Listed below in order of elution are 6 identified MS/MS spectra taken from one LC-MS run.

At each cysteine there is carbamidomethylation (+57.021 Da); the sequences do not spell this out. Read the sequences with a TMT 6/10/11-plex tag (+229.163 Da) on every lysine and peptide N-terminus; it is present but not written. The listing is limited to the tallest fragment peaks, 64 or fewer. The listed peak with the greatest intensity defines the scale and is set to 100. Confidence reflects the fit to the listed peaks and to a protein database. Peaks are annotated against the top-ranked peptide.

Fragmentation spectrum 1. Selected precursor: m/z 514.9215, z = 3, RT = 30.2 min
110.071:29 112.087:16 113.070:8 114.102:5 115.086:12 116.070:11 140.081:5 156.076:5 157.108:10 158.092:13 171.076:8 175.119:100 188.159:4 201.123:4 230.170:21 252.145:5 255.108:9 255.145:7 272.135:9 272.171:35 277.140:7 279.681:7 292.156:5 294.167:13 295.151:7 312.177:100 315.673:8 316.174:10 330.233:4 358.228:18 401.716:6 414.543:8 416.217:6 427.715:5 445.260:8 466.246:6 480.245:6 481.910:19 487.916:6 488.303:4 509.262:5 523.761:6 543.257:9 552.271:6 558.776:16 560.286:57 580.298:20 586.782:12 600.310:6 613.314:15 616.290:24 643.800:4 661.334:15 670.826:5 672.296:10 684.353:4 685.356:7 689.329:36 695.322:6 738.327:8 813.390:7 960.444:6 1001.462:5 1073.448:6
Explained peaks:
y1	175.119
y2	312.177
y4^2	292.156
y7^2	427.715
b1	358.228
b2	445.260
b3	560.286
b4	689.329
b7	960.444
b8^2	558.776
b9^2	616.290
y1-H2O	157.108
y1-NH3	158.092
y2-H2O	294.167
y2-NH3	295.151
y6-NH3	738.327
b3-NH3	543.257
b4-NH3	672.296
a1	330.233
a4	661.334
DR internal	272.135
H immonium	110.071
R-NH3 immonium	112.087
tag ion	230.170
Candidates:
1) QSDEVGDRDHR - 99%
Mods: only the fixed ones
Mass error: +2.7 ppm
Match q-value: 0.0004
Organism: Homo sapiens

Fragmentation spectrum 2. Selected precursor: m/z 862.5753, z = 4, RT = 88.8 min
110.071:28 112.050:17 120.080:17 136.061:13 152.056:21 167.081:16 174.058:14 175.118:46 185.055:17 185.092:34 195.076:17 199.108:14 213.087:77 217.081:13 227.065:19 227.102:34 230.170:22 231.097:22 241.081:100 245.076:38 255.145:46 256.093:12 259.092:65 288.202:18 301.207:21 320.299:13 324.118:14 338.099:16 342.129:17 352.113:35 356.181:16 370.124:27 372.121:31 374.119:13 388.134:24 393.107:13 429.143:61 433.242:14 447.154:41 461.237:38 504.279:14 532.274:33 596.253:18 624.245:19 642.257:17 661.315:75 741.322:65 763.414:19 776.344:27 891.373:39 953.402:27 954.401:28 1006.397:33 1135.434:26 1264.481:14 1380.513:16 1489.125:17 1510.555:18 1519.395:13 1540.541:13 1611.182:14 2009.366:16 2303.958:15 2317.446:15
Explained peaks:
y2	255.145
y6	741.322
y8	953.402
b1	301.207
b2	461.237
b3	532.274
b4	661.315
b5	776.344
b6	891.373
b7	1006.397
b8	1135.434
b9	1264.481
a2	433.242
a3	504.279
EPD-H2O internal	324.118
EPD internal	342.129
EEE-H2O internal	370.124
DEE internal	374.119
EEE internal	388.134
PEMEH internal	624.245
H immonium	110.071
tag ion	230.170
y8 M+1	954.401
Candidates:
1) ACAEDDDEEDEEEEEEEPDPDPEMEHV - 90%
Mods: only the fixed ones
Mass error: -1.5 ppm
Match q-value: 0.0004
Organism: Homo sapiens

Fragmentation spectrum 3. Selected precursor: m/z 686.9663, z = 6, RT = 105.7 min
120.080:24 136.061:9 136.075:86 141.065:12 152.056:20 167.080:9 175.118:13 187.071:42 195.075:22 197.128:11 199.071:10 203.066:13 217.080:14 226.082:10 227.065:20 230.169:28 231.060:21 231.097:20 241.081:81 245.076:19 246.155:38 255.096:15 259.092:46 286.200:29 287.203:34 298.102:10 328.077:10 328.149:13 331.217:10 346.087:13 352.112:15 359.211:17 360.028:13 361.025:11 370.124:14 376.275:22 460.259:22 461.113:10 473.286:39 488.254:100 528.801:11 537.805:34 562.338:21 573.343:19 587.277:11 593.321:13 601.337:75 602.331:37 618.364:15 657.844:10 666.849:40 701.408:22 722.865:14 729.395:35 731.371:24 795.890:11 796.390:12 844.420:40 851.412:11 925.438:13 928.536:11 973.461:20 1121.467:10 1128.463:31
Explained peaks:
y1	376.275
y3	562.338
y7^2	473.286
y8^2	537.805
y9^2	602.331
y10^2	666.849
y11^2	731.371
y12^2	795.890
b1	359.211
b2	488.254
b3	601.337
b4	729.395
b5	844.420
b6	973.461
y4-NH3	701.408
y7-NH3	928.536
y8-H2O^2	528.801
y9-H2O^2	593.321
y10-H2O^2	657.844
y13-H2O^2	851.412
a1	331.217
a2	460.259
a3	573.343
EG internal	187.071
DD-CO internal	203.066
DE-CO internal	217.080
DE-H2O internal	227.065
DD internal	231.060
EE-CO internal	231.097
EE-H2O internal	241.081
DE internal	245.076
EE internal	259.092
DDD internal	346.087
DDDD internal	461.113
Y immonium	136.075
tag ion	230.169
y12^2 M+1	796.390
Candidates:
1) EEIQDEEDDDDYVEEGEEEEEEEEGGLRGEK - 90%
Mods: only the fixed ones
Mass error: +0.9 ppm
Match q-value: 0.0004
Organism: Homo sapiens

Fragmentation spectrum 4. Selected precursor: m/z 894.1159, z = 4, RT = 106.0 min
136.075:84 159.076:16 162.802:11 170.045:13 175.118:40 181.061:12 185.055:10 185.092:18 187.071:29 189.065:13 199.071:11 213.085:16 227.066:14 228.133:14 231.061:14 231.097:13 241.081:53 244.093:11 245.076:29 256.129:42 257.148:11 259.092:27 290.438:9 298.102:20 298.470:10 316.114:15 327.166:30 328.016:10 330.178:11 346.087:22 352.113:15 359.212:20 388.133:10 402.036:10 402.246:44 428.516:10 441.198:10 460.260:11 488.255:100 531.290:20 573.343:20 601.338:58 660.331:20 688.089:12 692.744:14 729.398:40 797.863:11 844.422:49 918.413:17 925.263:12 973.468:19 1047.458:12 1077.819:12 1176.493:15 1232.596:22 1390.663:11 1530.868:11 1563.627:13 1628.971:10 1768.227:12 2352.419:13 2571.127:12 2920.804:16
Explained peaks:
y1	175.118
y4	402.246
y5	531.290
y6	660.331
y8	918.413
y9	1047.458
y10	1176.493
b1	359.212
b2	488.255
b3	601.338
b4	729.398
b5	844.422
b6	973.468
a2	460.260
a3	573.343
EG-CO internal	159.076
EG internal	187.071
DE-H2O internal	227.066
GGL internal	228.133
DD internal	231.061
EE-CO internal	231.097
EE-H2O internal	241.081
QD internal	244.093
DE internal	245.076
EE internal	259.092
EEG-H2O internal	298.102
EEG internal	316.114
DDD internal	346.087
EEE internal	388.133
Y immonium	136.075
Candidates:
1) EEIQDEEDDDDYVEEGEEEEEEEEGGLR - 90%
Mods: only the fixed ones
Mass error: +1.7 ppm
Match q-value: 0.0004
Organism: Homo sapiens

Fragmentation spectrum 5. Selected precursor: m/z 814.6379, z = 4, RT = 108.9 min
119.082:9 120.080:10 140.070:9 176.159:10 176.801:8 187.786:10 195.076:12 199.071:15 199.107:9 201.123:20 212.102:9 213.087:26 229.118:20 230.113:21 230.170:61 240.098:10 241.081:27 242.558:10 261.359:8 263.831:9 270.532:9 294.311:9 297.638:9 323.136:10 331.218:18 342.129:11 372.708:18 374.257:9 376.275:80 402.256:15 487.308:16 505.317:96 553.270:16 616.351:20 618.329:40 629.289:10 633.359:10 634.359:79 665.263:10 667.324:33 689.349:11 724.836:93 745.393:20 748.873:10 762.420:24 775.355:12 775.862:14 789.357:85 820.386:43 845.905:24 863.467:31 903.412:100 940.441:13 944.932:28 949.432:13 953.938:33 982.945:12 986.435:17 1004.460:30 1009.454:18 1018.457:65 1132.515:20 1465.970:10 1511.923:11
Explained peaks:
y1	376.275
y2	505.317
y3	634.359
y4	762.420
y5	863.467
b1	331.218
b2	402.256
b4	618.329
b6	820.386
b7	949.432
b8^2	553.270
b10^2	667.324
b11^2	724.836
b12^2	789.357
b13^2	845.905
b14^2	903.412
b15^2	953.938
b16^2	1018.457
b18^2	1132.515
y2-H2O	487.308
y3-H2O	616.351
y4-NH3	745.393
y4-H2O^2	372.708
b15-H2O^2	944.932
b16-H2O^2	1009.454
a2	374.257
ID-CO internal	201.123
TQ-H2O internal	212.102
ID internal	229.118
TQ internal	230.113
tag ion	230.170
Candidates:
1) TATDSDERIDDEIDTEVEETQEEK - 99%
Mods: only the fixed ones
Mass error: +0.7 ppm
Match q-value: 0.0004
Organism: Homo sapiens

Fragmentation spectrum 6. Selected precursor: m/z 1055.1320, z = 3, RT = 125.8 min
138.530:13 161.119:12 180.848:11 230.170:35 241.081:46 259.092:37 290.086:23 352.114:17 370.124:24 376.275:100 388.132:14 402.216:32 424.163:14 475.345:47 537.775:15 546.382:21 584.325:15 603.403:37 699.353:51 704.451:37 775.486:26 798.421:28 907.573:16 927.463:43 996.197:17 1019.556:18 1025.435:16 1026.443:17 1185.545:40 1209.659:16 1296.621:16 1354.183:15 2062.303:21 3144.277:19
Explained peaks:
y1	376.275
y2	475.345
y3	546.382
y4	603.403
y5	704.451
y6	775.486
y8	1019.556
b2	402.216
b7	1025.435
b4-H3PO4	584.325
b5-H3PO4	699.353
b6-H3PO4	798.421
b7-H3PO4	927.463
b9-H3PO4	1185.545
EE-H2O internal	241.081
EE internal	259.092
EEE-H2O internal	370.124
EEE internal	388.132
tag ion	230.170
b7 M+1	1026.443
Candidates:
1) GDLS[Phospho]DVEEEEEEEMDVDEATGAVK - 99%
Mods: phosphorylation on S4
Mass error: +0.4 ppm
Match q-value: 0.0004
Organism: Homo sapiens

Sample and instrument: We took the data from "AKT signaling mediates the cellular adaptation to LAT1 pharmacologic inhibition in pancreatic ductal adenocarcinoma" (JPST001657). This sample is of Homo sapiens origin. Experimental condition: strain: MIA PaCa-2; material: cells. Enzyme used for proteolysis: trypsin. Data were collected on Q Exactive.